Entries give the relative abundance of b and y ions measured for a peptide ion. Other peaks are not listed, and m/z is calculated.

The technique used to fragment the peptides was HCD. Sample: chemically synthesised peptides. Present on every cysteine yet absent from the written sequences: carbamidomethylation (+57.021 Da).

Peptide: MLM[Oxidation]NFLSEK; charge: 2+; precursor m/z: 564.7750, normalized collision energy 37
147.113 53 y1
245.132 30 b2
276.155 20 y2
363.187 100 y3
392.167 8 b3
476.271 48 y4
499.255 5 y8++
623.340 38 y5
653.279 6 b5
737.383 60 y6
884.418 56 y7
997.502 9 y8

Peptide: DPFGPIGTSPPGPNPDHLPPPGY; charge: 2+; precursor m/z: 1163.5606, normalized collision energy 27
213.087 2 b2
336.155 6 y3
360.155 3 b3
417.177 6 b4
433.208 29 y4
514.230 2 b5
530.261 100 y5
627.314 18 b6
643.345 3 y6
684.335 7 b7
727.857 4 y14++
771.373 2 y15++
780.404 2 y7
785.383 10 b8
842.392 2 b17++
850.407 3 y17++
872.415 22 b9
898.934 3 b18++
947.460 5 b19++
955.476 15 y19++
983.987 17 y20++
992.484 5 y9
995.987 4 b20++
1057.521 6 y21++
1073.024 3 b22++
1106.047 4 y22++
1260.601 2 y12
1357.654 2 y13
1454.706 14 y14
1541.738 3 y15

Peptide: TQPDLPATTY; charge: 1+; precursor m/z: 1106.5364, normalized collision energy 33
182.081 2 y1
230.114 38 b2
283.129 5 y2
327.166 6 b3
384.177 11 y3
442.193 6 b4
455.214 2 y4
552.266 100 y5
555.277 12 b5
652.330 2 b6
665.350 10 y6
723.367 2 b7
824.415 2 b8
877.430 19 y8
925.463 1 b9

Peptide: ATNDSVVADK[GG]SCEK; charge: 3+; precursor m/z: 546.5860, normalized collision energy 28
147.113 9 y1
173.092 54 b2
276.155 4 y2
287.135 6 b3
383.182 9 y5++
402.162 5 b4
436.186 10 y3
440.695 20 y6++
476.214 35 y7++
523.218 44 y4
525.748 39 y8++
575.282 15 y9++
588.262 12 b6
618.798 23 y10++
676.312 39 y11++
687.331 10 b7
733.333 97 y12++
765.356 23 y5
783.857 29 y13++
880.383 50 y6
951.420 100 y7
1050.488 74 y8
1149.557 10 y9
1236.589 9 y10

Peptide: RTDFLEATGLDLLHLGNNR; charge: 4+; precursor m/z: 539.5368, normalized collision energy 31
175.119 3 y1
317.171 2 b5++
355.688 19 y6++
373.183 37 b3
381.693 7 b6++
403.205 2 y3
412.230 8 y7++
417.211 1 b7++
441.577 2 y12+++
460.226 41 y4
468.772 12 y8++
520.251 100 b4
526.286 29 y9++
573.310 36 y5
582.828 16 y10++
611.339 57 y11++
633.336 66 b5
661.862 36 y12++
666.843 6 b12++
697.381 24 y13++
710.369 57 y6
761.902 10 y14++
762.378 67 b6
823.453 26 y7
833.415 24 b7
936.537 8 y8
1051.564 11 y9
1221.670 2 y11

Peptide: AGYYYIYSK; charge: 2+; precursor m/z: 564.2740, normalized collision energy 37
129.066 14 b2
147.113 26 y1
234.145 67 y2
292.129 23 b3
397.208 100 y3
455.193 3 b4
510.292 39 y4
673.356 51 y5
836.419 35 y6
999.482 3 y7
1056.504 6 y8

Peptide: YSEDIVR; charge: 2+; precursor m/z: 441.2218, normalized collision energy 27
175.119 11 y1
251.103 16 b2
274.187 8 y2
387.271 16 y3
495.172 2 b4
502.298 25 y4
631.341 66 y5
718.373 100 y6

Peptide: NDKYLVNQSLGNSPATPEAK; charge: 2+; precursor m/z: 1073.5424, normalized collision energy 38
147.113 9 y1
218.150 40 y2
230.077 11 b2
347.193 6 y3
358.172 20 b3
444.245 100 y4
521.235 47 b4
545.293 19 y5
634.320 20 b5
713.383 44 y7
717.355 2 b13++
733.388 14 b6
800.415 18 y8
847.431 2 b7
914.458 7 y9
971.479 20 y10
1084.563 4 y11
1171.595 8 y12
1299.654 2 y13
1413.697 5 y14
1512.765 2 y15

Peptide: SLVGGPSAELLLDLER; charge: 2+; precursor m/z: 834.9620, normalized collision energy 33
175.119 14 y1
201.123 88 b2
300.192 10 b3
304.162 6 y2
357.213 5 b4
414.235 4 b5
417.246 31 y3
532.273 33 y4
628.348 31 y11++
645.357 43 y5
656.859 7 y12++
669.357 2 b8
685.370 4 y13++
734.904 10 y14++
758.441 46 y6
798.399 2 b9
871.525 48 y7
1000.567 55 y8
1071.604 33 y9
1158.636 24 y10
1255.689 64 y11
1312.711 33 y12
1369.732 100 y13
1468.801 16 y14

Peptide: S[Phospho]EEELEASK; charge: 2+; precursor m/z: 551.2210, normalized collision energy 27
147.113 19 y1
234.145 20 y2
297.048 4 b2
305.182 37 y3
403.201 5 y7++
426.091 4 b3
434.225 41 y4
547.309 47 y5
676.351 100 y6
805.394 82 y7
934.436 13 y8

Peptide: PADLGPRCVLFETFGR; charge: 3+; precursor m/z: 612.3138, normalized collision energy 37
169.097 14 b2
175.119 10 y1
232.140 5 y2
284.124 30 b3
379.209 6 y3
397.208 1 b4
434.211 8 b8++
480.257 21 y4
483.745 5 b9++
540.287 2 b10++
609.299 18 y5
691.356 13 y11++
719.867 40 y12++
756.367 29 y6
776.409 100 y13++
833.922 55 y14++
867.414 3 b8
869.452 92 y7
966.483 6 b9
968.520 5 y8
1079.567 6 b10
1128.551 10 y9

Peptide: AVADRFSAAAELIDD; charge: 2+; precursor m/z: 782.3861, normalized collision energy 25
134.045 3 y1
171.113 7 b2
242.150 1 b3
249.072 21 y2
362.156 20 y3
445.230 7 b9++
475.240 10 y4
480.749 16 b10++
513.278 3 b5
545.270 100 b11++
601.812 57 b12++
604.282 7 y5
658.354 12 b13++
660.346 3 b6
675.320 3 y6
715.867 4 b14++
746.357 2 y7
747.378 7 b7
817.394 1 y8
818.416 12 b8
889.453 21 b9
960.490 29 b10
1089.532 77 b11
1202.616 61 b12
1315.700 7 b13
1322.622 1 y12
1393.659 2 y13